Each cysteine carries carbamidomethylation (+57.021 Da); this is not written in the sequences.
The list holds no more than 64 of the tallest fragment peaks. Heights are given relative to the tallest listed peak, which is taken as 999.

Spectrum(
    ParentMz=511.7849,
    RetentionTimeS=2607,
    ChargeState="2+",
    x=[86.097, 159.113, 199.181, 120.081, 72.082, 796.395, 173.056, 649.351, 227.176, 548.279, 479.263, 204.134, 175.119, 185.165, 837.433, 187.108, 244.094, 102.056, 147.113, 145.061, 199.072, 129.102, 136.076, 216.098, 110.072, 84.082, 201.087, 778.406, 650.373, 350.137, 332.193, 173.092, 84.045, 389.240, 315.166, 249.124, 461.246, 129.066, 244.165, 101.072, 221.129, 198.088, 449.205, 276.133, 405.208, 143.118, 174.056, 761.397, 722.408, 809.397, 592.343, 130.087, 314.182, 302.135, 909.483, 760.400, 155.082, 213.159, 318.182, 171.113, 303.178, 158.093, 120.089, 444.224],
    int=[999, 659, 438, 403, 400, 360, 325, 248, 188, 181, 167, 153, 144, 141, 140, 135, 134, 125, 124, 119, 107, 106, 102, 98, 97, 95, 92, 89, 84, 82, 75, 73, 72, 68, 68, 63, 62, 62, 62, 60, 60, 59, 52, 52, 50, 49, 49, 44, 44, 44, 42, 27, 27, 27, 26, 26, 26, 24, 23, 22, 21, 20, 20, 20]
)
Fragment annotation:
- 175.119: y1
- 303.178: y2
- 461.246: y4
- 548.279: y5
- 796.395: y7
- 909.483: y8
- 227.176: b2
- 158.093: y1-17
- 444.224: y4-17
- 199.181: a2
- 84.045: immonium Q-17
- 86.097: immonium L/I
- 101.072: immonium Q
- 120.081: immonium F
Proposed peptide: LLFTSASQR
Estimated probability: 99%
Mods: none | Molecular formula: C45H75N13O14 | Bond coverage: 6 of 8 | From protein: Glycosyl transferase, group 1 (Pden_2773, A1B5R3) | Residues: 94-102 | Order not shown by the fragments: F3-T4, A6-S7

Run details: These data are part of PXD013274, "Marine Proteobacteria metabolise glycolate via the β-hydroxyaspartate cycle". organism=Paracoccus denitrificans PD1222. Recorded for this sample: strain: PD1222; material: cells; time: mid-exponential phase; extract: SDS lysate, tryptic peptides (SP3). Proteolysis was carried out with trypsin. The instrument used was Q Exactive.